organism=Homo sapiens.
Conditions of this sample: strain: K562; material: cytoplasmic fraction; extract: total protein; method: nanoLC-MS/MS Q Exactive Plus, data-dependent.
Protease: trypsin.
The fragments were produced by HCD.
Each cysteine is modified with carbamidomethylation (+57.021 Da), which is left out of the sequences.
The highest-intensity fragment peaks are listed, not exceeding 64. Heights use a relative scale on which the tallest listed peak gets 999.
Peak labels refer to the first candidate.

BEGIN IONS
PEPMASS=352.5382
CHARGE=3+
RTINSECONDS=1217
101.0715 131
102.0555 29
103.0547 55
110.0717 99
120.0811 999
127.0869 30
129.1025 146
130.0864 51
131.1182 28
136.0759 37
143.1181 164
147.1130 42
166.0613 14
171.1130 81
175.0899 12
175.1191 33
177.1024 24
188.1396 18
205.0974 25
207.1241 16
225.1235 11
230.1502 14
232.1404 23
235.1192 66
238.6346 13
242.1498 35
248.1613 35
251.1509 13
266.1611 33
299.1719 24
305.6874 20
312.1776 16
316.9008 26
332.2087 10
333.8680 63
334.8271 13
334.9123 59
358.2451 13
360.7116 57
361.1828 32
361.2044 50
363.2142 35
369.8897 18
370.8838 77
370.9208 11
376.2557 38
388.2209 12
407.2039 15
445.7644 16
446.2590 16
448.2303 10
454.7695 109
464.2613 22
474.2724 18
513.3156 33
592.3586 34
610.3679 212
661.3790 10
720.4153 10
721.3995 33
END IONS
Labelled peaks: {"101.0715": "imm Q", "110.0717": "imm H", "120.0811": "imm F", "129.1025": "y1-H2O", "130.0864": "y1-NH3", "143.1181": "int. GL-CO", "147.1130": "y1", "171.1130": "int. GL", "177.1024": "a2", "205.0974": "b2", "207.1241": "int. PH-CO", "230.1502": "y2-H2O", "235.1192": "int. PH", "242.1498": "int. LQ", "248.1613": "y2", "266.1611": "int. HK", "299.1719": "int. GLQ", "305.6874": "y5^2", "358.2451": "y3-H2O", "360.7116": "y6-H2O^2", "361.2044": "y6-NH3^2", "363.2142": "int. PHK", "376.2557": "y3", "445.7644": "y8-H2O^2", "446.2590": "y8-NH3^2", "454.7695": "y8^2", "464.2613": "int. PHKT", "513.3156": "y4", "592.3586": "y5-H2O", "610.3679": "y5", "720.4153": "y6-H2O", "721.3995": "y6-NH3"}
Rank 1: FGLQPHKTK, almost certain
Mods: none
Elemental formula: C49H78N14O12
Calculated monoisotopic mass: 1054.5924 Da
Error: +0.4 ppm
Explained intensity: 79%
Bonds covered: 7 of 8
Order not shown by the fragments: L3-Q4